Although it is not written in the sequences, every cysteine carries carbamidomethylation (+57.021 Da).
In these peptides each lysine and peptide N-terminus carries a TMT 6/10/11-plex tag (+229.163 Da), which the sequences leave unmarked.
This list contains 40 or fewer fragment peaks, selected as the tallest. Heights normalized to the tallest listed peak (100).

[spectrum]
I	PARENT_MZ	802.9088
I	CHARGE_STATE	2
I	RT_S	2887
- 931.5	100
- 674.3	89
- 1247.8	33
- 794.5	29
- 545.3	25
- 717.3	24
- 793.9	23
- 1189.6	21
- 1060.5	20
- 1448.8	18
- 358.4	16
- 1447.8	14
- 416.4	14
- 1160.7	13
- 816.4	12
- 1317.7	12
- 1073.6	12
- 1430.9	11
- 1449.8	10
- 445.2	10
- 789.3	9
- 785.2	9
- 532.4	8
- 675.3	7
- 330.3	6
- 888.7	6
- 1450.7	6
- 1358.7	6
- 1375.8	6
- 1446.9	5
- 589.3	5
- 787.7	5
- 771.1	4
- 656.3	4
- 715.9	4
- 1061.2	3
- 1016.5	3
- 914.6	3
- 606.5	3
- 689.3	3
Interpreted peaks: 416.4 (y3); 545.3 (y4); 674.3 (y5); 789.3 (y6); 888.7 (y7); 1016.5 (y8); 1073.6 (y9); 1160.7 (y10); 1247.8 (y11); 358.4 (b1); 532.4 (b3); 589.3 (b4); 717.3 (b5); 816.4 (b6); 931.5 (b7); 1060.5 (b8); 1189.6 (b9); 1317.7 (b10); 1430.9 (b11); 656.3 (y5-H2O); 914.6 (b7-NH3); 330.3 (a1); 689.3 (a5); 445.2 (b2 or y7^2+); 793.9 (precursor-H2O^2+); 675.3 (y5 isotope)
Best candidate: QSSGQVDEEQIR (confidence 99%)
Modifications: only the fixed ones
Formula: C62[13C]4H110N19[15N]O26
Monoisotopic mass: 1603.8005 Da
Mass error: +1.6 ppm
Bond coverage: 11 of 11
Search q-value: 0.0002
Protein match: Hsp70-Hsp90 organizing protein 2 (PAPYR_10873, A0ABQ8U510)
Location: 711-722
Taxon: Paratrimastix pyriformis
Observed mass: 1603.803 Da

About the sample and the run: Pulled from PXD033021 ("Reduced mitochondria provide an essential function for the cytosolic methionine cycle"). organism=Paratrimastix pyriformis. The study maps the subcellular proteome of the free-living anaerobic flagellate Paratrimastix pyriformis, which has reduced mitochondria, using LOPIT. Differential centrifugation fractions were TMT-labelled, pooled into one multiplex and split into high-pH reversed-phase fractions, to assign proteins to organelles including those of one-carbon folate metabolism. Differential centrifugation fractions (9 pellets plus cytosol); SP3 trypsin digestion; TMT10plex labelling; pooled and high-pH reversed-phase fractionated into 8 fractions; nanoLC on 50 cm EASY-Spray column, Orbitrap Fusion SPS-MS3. Sample conditions: material: cells; tmt channels: differential centrifugation subcellular fractions (LOPIT). The peptides come from proteins digested with trypsin. Acquired on Orbitrap Fusion with CID. The fragment scans are low resolution (about ±0.5 m/z).